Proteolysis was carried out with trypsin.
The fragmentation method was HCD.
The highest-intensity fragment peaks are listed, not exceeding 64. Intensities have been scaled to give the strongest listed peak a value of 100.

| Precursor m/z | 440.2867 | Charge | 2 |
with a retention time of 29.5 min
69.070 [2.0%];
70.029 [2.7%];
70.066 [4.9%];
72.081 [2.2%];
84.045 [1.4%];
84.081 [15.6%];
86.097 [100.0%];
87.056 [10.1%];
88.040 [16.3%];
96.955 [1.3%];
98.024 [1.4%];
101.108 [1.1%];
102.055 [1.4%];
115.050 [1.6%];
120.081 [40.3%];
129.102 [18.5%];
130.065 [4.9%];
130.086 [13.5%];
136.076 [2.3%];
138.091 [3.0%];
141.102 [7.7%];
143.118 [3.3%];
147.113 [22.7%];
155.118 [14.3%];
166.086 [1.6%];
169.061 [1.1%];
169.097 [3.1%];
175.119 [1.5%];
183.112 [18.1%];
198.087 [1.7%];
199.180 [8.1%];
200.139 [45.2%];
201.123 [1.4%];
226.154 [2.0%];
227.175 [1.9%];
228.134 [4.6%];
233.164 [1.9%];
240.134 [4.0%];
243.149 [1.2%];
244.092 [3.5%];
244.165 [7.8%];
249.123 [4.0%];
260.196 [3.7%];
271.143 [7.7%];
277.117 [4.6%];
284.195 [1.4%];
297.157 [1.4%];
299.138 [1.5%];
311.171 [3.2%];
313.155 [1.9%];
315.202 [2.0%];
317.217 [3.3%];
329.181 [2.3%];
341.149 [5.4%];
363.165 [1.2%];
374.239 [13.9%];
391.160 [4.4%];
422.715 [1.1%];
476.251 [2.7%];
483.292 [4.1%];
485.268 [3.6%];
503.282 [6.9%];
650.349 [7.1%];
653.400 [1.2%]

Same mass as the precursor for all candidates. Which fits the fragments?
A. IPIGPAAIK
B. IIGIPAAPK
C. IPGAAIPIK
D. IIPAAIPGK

B, IIGIPAAPK. Series b and y, matched ions: 2 for A, 7 for B, 2 for C and 3 for D.

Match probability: 0.99
Matched peaks:
  70.066 Imm-P
  84.081 Imm-K-NH3
  86.097 Imm-L/I
  101.108 Imm-K
  129.102 y1-H2O+
  130.086 y1-NH3+
  147.113 y1+
  199.180 a2+
  226.154 y2-H2O+
  227.175 b2+
  240.134 internal PAA
  244.165 y2+
  284.195 b3+
  315.202 y3+
  483.292 y5+
  653.400 y7+
Probably co-isolated: NLFEGGIK/2 at m/z 439.24, with b2+ 228.134, y2+ 260.196, y3+ 317.217, y4+ 374.239, y5+ 503.282, y6+ 650.349